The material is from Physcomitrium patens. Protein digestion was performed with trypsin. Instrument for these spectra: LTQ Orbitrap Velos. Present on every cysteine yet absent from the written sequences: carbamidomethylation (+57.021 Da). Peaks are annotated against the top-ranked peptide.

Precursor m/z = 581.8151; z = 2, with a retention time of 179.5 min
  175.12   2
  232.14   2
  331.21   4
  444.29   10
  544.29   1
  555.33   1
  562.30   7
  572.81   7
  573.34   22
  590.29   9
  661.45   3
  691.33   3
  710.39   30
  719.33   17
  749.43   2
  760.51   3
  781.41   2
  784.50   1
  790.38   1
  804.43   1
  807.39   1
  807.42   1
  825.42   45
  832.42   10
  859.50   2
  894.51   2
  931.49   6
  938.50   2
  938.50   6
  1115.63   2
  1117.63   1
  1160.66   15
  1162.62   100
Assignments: y1 at 175.12, y2 at 232.14, y3 at 331.21, y4 at 444.29, y5-18 at 555.33, a5 at 562.30, p-18(2+) at 572.81, y5 at 573.34, b5 at 590.29, y6 at 710.39, b6 at 719.33, y7-18 at 807.42, y7 at 825.42, b7 at 832.42, b8 at 931.49, y8 at 938.50, p at 1162.62
Putative IDs:
1) (pyro)-QLIDHEIVGR | 50%
2) (pyro)-QIIDHEIVGR | 50%
The sequence fits with Ile and with Leu.